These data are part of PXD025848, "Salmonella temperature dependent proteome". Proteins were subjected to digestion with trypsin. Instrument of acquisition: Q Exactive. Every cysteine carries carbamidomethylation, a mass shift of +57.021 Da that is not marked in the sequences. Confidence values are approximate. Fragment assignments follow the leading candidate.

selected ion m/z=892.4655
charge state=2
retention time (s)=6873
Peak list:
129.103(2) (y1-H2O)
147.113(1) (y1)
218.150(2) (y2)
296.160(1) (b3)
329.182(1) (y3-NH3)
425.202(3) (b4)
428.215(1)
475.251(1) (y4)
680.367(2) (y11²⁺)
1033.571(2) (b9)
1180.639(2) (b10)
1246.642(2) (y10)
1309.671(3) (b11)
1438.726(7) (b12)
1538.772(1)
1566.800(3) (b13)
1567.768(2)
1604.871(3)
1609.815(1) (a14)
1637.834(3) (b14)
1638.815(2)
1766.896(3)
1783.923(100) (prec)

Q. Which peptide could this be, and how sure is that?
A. [Gln->pyro-Glu]-QALELPRELFEEQAK
Reliability: firm

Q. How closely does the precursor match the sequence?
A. Expected m/z 892.4649; deviation +0.7 ppm.